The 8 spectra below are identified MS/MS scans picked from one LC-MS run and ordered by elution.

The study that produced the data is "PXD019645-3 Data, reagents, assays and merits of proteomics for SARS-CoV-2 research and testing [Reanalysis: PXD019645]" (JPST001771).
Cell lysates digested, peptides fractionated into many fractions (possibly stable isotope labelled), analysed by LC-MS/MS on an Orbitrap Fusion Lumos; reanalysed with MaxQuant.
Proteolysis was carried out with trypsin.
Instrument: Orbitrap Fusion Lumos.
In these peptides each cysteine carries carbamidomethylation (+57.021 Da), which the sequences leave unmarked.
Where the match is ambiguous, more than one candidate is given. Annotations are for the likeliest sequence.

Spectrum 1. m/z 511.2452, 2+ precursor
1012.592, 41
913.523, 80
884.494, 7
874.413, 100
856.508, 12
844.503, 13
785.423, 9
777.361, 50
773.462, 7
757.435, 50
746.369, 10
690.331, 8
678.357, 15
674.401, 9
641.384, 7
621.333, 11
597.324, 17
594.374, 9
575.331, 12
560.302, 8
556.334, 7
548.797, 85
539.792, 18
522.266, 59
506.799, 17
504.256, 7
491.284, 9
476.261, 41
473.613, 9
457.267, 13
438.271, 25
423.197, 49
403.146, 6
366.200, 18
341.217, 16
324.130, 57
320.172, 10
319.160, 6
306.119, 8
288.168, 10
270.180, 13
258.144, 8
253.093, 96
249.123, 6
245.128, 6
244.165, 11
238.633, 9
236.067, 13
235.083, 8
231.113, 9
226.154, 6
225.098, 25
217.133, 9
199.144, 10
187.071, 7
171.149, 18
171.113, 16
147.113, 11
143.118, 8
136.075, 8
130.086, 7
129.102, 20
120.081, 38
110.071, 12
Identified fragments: {"y1": 147.113, "y6": 690.331, "y7": 777.361, "y8": 874.413, "b2": 245.128, "y1-H2O": 129.102, "y1-NH3": 130.086, "y2-H2O": 258.144, "a2": 217.133, "Imm-F": 120.081}
Call: FPSEDAVEK, very likely, 95%
Modified residues: none
Backbone bonds with an ion: 4 of 8
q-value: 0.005

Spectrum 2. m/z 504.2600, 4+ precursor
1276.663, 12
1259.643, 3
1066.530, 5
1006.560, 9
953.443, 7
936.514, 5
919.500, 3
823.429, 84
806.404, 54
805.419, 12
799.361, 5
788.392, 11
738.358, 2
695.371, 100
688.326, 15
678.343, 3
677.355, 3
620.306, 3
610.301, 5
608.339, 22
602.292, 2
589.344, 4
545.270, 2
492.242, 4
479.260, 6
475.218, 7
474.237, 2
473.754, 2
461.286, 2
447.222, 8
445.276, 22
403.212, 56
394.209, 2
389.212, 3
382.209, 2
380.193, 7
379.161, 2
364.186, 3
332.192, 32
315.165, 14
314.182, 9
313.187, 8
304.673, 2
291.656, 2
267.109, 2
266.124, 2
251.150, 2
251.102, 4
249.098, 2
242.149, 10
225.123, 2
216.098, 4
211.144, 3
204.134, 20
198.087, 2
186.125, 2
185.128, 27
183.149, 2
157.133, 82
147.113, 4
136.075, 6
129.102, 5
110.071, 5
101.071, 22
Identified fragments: {"y1": 147.113, "y3": 389.212, "y6": 688.326, "y8": 953.443, "y9": 1066.530, "y11": 1276.663, "b3": 380.193, "b4": 479.260, "b5": 610.301, "b6": 738.358, "y1-H2O": 129.102, "y7-NH3": 799.361, "y11-NH3": 1259.643, "b2-H2O": 225.123, "Imm-Q": 101.071, "Imm-H": 110.071}
Call: IEHVMQPLLHQPSDNQK, very likely, 90%
Modified residues: none
Backbone bonds with an ion: 9 of 16
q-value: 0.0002

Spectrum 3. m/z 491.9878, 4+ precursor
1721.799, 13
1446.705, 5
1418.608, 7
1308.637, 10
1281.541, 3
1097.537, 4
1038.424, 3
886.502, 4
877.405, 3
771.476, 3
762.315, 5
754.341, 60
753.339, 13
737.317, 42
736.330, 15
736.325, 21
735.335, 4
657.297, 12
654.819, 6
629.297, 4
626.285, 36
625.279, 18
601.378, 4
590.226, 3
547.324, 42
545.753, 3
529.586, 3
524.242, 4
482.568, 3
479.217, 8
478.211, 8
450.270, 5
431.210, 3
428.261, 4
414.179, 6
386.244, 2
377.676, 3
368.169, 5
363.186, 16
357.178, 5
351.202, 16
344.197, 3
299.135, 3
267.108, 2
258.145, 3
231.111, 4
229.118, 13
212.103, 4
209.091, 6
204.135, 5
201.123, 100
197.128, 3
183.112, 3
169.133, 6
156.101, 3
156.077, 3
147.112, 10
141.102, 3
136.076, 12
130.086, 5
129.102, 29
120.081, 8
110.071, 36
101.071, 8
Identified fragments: {"y1": 147.112, "y2": 204.135, "y3": 351.202, "y4": 450.270, "y5": 547.324, "y9": 1097.537, "y11": 1308.637, "y11 2+": 654.819, "y12 3+": 482.568, "y14": 1721.799, "b5": 657.297, "b6": 754.341, "b6 2+": 377.676, "b8 2+": 478.211, "b10": 1281.541, "b11": 1418.608, "y1-H2O": 129.102, "y1-NH3": 130.086, "b6-NH3": 737.317, "PV-CO internal": 169.133, "PV internal": 197.128, "PN internal": 212.103, "EH internal": 267.108, "PNS internal": 299.135, "PVF internal": 344.197, "FEH internal": 414.179, "PNSYYH internal": 762.315, "Imm-H": 110.071, "Imm-F": 120.081, "Imm-Y": 136.076}
Call: DKFEHPNSYYHPVFGK, near certain, 99%
Modified residues: none
Backbone bonds with an ion: 12 of 15
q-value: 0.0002
Further peaks fit a co-eluting peptide: DIQFDSEK, charge 2, m/z 491.23; its peaks: b2 229.118, b3 357.178, y3 363.186, y5 625.279, y6 753.339

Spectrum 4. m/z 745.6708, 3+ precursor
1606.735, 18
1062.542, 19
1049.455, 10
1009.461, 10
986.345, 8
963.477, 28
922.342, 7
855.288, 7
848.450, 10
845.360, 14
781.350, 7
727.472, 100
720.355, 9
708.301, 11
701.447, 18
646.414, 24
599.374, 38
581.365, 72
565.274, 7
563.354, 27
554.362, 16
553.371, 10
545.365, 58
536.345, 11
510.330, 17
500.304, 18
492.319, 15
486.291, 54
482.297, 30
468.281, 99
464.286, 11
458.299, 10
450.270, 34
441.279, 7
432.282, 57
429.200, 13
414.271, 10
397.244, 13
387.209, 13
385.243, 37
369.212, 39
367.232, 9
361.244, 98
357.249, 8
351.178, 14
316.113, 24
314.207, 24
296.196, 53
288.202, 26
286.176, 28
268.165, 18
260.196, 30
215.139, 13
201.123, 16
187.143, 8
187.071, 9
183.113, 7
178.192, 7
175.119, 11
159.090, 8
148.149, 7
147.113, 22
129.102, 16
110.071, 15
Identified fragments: {"y1": 175.119, "y6": 708.301, "y7": 845.360, "b3": 351.178, "b5": 565.274, "b9": 1049.455, "y14-CH4SO": 1606.735, "Imm-H": 110.071}
Call: VNHVDPEEEIVEHGAM(ox)EER, very likely, 90%
Modified residues: oxidation on M16
Backbone bonds with an ion: 6 of 18
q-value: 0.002

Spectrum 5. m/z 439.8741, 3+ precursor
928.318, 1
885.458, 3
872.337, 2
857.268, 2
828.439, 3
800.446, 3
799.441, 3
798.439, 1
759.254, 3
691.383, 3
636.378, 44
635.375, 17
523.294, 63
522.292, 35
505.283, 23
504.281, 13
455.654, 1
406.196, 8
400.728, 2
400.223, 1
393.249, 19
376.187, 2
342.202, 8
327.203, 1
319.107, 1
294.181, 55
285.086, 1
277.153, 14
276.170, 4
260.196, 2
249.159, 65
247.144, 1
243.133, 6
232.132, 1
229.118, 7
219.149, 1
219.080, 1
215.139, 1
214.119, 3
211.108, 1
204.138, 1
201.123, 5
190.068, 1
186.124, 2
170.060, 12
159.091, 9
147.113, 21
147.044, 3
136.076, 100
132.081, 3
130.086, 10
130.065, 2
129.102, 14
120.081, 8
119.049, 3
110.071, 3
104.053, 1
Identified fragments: {"y1": 147.113, "y2": 260.196, "y6": 691.383, "y7": 828.439, "y8": 885.458, "y1-H2O": 129.102, "y1-NH3": 130.086, "Imm-M": 104.053, "Imm-H": 110.071, "Imm-W": 159.091}
Call: WDMGHCSALIK, very likely, 90%
Modified residues: only the fixed ones
Backbone bonds with an ion: 5 of 10
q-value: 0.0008

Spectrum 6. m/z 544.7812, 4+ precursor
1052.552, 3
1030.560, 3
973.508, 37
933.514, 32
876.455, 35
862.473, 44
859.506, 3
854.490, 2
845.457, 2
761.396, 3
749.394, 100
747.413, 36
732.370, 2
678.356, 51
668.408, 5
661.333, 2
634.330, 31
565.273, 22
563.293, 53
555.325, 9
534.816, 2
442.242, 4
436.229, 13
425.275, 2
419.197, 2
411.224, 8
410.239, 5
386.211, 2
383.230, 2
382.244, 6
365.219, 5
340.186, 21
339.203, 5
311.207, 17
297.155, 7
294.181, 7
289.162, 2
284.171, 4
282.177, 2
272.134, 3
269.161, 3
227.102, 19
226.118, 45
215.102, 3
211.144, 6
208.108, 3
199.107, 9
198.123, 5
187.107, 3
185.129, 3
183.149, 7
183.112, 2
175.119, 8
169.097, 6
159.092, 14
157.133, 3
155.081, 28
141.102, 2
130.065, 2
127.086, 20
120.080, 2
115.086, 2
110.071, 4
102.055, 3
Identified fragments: {"y2": 284.171, "y4": 442.242, "y5": 555.325, "y6": 668.408, "y7": 854.490, "b2": 215.102, "y5-H2O 2+": 269.161, "y9-H2O": 1052.552, "a2": 187.107, "Imm-E": 102.055, "Imm-H": 110.071, "Imm-W": 159.092}
Call: VDTGLEHPIGSSEWLLSAHK, very likely, 90%
Modified residues: none
Backbone bonds with an ion: 6 of 19
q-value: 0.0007

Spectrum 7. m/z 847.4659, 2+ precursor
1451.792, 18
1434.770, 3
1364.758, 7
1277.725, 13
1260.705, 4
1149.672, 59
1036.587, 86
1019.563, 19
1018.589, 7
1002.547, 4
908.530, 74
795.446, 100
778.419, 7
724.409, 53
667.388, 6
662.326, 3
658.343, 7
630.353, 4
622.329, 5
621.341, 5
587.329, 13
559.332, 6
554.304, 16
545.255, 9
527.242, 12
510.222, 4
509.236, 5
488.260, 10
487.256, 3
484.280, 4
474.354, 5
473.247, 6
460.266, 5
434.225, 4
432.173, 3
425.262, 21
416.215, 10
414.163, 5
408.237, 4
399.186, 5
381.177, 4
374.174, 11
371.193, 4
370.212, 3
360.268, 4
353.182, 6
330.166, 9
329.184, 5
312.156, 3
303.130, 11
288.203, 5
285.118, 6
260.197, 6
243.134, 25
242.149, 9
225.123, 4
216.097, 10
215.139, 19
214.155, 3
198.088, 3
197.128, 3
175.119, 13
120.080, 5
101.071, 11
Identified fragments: {"y1": 175.119, "y2": 288.203, "y3": 425.262, "y4": 554.304, "y5": 667.388, "y6": 724.409, "y7": 795.446, "y8": 908.530, "y9": 1036.587, "y10": 1149.672, "y11": 1277.725, "y12": 1364.758, "y13": 1451.792, "b2": 243.134, "b3": 330.166, "b5": 545.255, "b6": 658.343, "y3-NH3": 408.237, "y7-NH3": 778.419, "y9-NH3": 1019.563, "y11-NH3": 1260.705, "y13-NH3": 1434.770, "b2-H2O": 225.123, "b3-H2O": 312.156, "b4-H2O": 399.186, "b5-H2O": 527.242, "a2": 215.139, "SQ-H2O internal": 198.088, "QL-CO internal": 214.155, "SQ internal": 216.097, "QL internal": 242.149, "SSQ-H2O internal": 285.118, "SSQ internal": 303.130, "SQL internal": 329.184, "AGLE internal": 371.193, "SSQL internal": 416.215, "ESSQ internal": 432.173, "Imm-Q": 101.071}
Call: LESSQLQIAGLEHLR, near certain, 99%
Modified residues: none
Backbone bonds with an ion: 13 of 14
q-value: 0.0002

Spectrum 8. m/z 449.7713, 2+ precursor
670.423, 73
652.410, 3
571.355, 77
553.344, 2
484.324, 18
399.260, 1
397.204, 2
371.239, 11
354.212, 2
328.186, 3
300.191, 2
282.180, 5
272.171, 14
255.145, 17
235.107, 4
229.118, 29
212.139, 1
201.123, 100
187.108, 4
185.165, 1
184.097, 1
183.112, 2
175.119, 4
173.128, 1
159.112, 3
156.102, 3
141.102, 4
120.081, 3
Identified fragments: {"y1": 175.119, "y2": 272.171, "y3": 371.239, "y4": 484.324, "y5": 571.355, "y6": 670.423, "b2": 229.118, "b3": 328.186, "y2-NH3": 255.145, "y3-NH3": 354.212, "y5-H2O": 553.344, "y6-H2O": 652.410, "b4-H2O": 397.204, "a2": 201.123, "a3": 300.191, "VS-CO internal": 159.112, "VS internal": 187.108, "VSLV internal": 399.260}
Call: DIVSLVPR, near certain, 99%
Modified residues: none
Backbone bonds with an ion: 6 of 7
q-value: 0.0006